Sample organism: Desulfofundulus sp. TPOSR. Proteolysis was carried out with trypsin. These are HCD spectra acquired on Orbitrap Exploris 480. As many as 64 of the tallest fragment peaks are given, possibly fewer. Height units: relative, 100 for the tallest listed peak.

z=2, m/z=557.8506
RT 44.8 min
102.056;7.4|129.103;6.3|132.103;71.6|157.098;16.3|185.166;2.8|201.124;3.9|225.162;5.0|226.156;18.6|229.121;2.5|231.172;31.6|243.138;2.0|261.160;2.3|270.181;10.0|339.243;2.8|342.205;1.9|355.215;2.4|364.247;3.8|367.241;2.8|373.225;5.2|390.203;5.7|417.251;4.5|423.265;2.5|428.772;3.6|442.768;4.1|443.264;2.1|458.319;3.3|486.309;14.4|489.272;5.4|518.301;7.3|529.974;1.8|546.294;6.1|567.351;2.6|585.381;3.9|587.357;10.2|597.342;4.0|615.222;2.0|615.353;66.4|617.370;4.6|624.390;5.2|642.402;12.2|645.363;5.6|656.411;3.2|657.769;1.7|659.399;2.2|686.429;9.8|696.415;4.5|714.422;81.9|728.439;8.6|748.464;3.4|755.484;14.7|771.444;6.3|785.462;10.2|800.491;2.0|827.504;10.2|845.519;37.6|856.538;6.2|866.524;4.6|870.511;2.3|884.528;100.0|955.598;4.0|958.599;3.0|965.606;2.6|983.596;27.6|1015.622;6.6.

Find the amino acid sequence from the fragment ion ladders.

The precursor sits at m/z 557.8506 with charge 2+, so the neutral mass is 1113.687 Da.

y ladder as read from the C-terminus, with water plus a proton (19.018) as the base:
y1 132.103: +113.085 = L/I
y2 231.172: +99.069 = V
y(n) 748.464: +517.292 = residues not identified by this step
y(n) 845.519: +97.055 = P
y(n) 958.599: +113.080 = L/I
y(n) 1015.622: +57.023 = G
The last y ion falls 99.07 short of MH+, which corresponds to V

Here is the b series, read from the N-terminus and starting from a proton (1.007):
b(n) 157.098: +156.091 = possibly R, or G + V (order not shown)
b(n) 270.181: +113.083 = L/I
b(n) 642.402: +372.221 = residues not identified by this step
b(n) 755.484: +113.082 = L/I
b(n) 884.528: +129.044 = E
b(n) 983.596: +99.068 = V
MH+ less water exceeds the last b ion by 113.09, corresponding to L/I

Given the precursor mass, the b ion at 642.402 and the y ion at 748.464 break bonds that are 275.16 apart: possibly F + K (order not shown)

That gives VGLP<275.16>LEVL; these steps do not settle the rest. L stands for leucine or isoleucine, which have the same mass.

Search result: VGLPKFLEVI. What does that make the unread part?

275.16 Da is KF, whose residues add up to 275.163.
The peptide's calculated mass is 1113.680 Da.

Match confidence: 0.99
Peaks accounted for:
| m/z | ion |
|---|---|
| 132.103 | y1 |
| 231.172 | y2 |
| 748.464 | y6 |
| 845.519 | y7 |
| 423.265 | y7^2 |
| 958.599 | y8 |
| 1015.622 | y9 |
| 157.098 | b2 |
| 270.181 | b3 |
| 642.402 | b6 |
| 755.484 | b7 |
| 884.528 | b8 |
| 442.768 | b8^2 |
| 983.596 | b9 |
| 342.205 | y3-H2O |
| 827.504 | y7-H2O |
| 624.390 | b6-H2O |
| 866.524 | b8-H2O |
| 129.103 | a2 |
| 856.538 | a8 |
| 955.598 | a9 |
| 201.124 | internal-EV-CO |
| 226.156 | internal-PK |
| 229.121 | internal-EV |
| 261.160 | internal-FL |
| 339.243 | internal-LPK |
| 373.225 | internal-PKF |
| 390.203 | internal-FLE |
| 486.309 | internal-LPKF |
| 489.272 | internal-FLEV |
| 518.301 | internal-KFLE |
| 615.353 | internal-PKFLE |
| 714.422 | internal-PKFLEV |
| 102.056 | imm(E) |